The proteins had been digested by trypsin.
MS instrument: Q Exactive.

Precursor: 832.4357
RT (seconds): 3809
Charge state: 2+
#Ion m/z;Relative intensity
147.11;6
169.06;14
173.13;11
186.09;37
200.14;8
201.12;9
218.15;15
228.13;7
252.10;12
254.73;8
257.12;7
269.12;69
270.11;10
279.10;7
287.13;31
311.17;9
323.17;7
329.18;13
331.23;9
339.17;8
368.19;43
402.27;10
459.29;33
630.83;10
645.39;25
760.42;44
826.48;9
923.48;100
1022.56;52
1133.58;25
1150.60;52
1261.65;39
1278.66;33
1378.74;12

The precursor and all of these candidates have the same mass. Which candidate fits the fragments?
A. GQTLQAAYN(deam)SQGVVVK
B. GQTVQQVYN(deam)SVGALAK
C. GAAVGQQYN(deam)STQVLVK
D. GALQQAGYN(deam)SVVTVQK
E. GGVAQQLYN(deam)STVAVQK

It's B: GQTVQQVYN(deam)SVGALAK.

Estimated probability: 99%
Labelled peaks: 923.48 is y9, 269.12 is b3-18, 1150.60 is y11, 1022.56 is y10, 760.42 is y8, 368.19 is b4-18, 1261.65 is y12-17, 186.09 is b2, 1278.66 is y12, 459.29 is y5, 287.13 is b3, 645.39 is y7, 1133.58 is y11-17, 218.15 is y2, 169.06 is b2-17, 329.18 is internal-QTV, 270.11 is b3-17, 402.27 is y4, 630.83 is y12-18^2, 201.12 is y2-17, 331.23 is y3, 311.17 is internal-QTV-18, 200.14 is y2-18, 257.12 is internal-QQ, 279.10 is internal-YN(deam), 228.13 is internal-VQ, 147.11 is y1